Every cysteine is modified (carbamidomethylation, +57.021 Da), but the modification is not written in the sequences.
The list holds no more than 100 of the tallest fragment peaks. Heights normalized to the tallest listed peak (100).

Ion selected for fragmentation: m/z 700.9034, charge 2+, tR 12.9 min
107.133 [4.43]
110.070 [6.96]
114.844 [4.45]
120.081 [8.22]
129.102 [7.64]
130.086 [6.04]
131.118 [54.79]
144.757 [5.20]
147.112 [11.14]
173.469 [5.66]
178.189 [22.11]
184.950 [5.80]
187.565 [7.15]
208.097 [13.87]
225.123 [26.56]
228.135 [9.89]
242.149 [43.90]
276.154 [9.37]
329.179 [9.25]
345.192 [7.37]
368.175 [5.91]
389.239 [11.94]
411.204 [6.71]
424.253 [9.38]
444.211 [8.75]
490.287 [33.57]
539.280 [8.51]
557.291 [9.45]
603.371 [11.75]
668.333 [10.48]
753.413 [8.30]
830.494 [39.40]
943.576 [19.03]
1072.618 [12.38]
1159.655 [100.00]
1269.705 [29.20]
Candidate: LQSEINLLTLEK (99%)
Mods: none
Chemical formula: C62H109N15O21
Calculated mass: 1399.7922 Da
Mass error: +0.0 ppm
Matched intensity: 66%
Backbone bonds with an ion: 9 of 11
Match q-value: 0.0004
Precursor neutral mass: 1399.792 Da
Peak labels:
y1-H2O 129.102
y1-NH3 130.086
y1 147.112
b2-NH3 225.123
internal IN 228.135
b2 242.149
y2 276.154
b3 329.179
y3 389.239
y4 490.287
y5 603.371
b6-NH3 668.333
y7 830.494
y8 943.576
y9 1072.618
y10 1159.655
y11-H2O 1269.705

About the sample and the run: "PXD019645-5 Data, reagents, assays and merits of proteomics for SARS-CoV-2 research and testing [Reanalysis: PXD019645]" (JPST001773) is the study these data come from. The digesting enzyme was trypsin. Instrument used: Orbitrap Fusion Lumos.